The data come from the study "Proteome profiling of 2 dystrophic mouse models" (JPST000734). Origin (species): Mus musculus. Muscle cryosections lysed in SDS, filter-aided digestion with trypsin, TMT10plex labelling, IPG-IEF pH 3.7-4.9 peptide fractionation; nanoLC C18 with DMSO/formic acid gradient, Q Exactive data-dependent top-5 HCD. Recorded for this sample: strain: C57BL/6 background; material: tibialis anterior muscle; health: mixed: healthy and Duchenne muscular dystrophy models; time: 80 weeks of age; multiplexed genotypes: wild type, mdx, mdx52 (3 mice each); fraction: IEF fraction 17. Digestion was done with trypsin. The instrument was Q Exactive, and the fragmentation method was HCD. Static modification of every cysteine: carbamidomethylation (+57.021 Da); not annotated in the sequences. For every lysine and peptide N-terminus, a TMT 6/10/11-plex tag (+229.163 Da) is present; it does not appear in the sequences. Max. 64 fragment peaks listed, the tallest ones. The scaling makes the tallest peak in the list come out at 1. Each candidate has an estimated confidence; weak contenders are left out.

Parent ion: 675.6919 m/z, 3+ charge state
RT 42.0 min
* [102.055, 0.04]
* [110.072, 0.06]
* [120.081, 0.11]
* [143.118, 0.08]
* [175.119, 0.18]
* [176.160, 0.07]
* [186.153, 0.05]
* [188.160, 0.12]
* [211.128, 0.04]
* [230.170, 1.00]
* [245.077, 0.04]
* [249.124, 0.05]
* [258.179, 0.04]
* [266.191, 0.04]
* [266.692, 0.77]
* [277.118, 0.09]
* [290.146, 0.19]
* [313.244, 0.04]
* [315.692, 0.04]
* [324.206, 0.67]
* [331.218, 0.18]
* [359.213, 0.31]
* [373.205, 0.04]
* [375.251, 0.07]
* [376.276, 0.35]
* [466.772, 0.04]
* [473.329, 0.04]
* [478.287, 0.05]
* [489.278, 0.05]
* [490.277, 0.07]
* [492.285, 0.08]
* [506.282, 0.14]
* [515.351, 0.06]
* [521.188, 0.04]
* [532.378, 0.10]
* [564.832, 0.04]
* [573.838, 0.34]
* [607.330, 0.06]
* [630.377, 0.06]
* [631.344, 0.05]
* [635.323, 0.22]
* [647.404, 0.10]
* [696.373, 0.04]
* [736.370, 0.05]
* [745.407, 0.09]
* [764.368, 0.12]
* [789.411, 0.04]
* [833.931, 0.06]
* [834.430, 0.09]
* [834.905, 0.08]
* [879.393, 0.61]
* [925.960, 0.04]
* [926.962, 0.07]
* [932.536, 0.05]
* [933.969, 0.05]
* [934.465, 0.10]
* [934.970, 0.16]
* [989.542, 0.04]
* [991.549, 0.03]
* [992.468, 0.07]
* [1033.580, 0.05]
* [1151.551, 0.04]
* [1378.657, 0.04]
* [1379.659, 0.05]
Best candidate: EFEEDLTGIDDRK, probability 0.99
Modifications: only the fixed ones
Formula: C82[13C]8H143N19[15N]2O31
Precursor error: +3.5 ppm
Share of listed intensity explained: 77%
Bonds covered: 10 of 12
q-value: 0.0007
Order taken from the database: G8-D10
Peak identities: {"230.170": "cleaved tag", "266.692": "y2^2", "324.206": "y3^2", "879.393": "b5", "376.276": "y1", "573.838": "y8^2", "359.213": "b1", "635.323": "b3", "331.218": "a1", "506.282": "b2", "764.368": "b4", "120.081": "immonium F", "532.378": "y2", "647.404": "y3", "277.118": "int(FE)", "834.430": "y12^2 isotope", "745.407": "y4-17", "992.468": "b6", "515.351": "y2-17", "607.330": "a3", "630.377": "y3-17", "833.931": "y12^2", "1033.580": "y7", "1379.659": "b10 isotope", "478.287": "a2", "736.370": "a4", "932.536": "y6", "249.124": "int(FE-28)", "521.188": "int(FEED)", "373.205": "y4-17^2", "258.179": "y2-17^2", "315.692": "y3-17^2", "466.772": "y6^2", "245.077": "int(ED)", "102.055": "immonium E", "564.832": "y8-18^2", "1378.657": "b10"}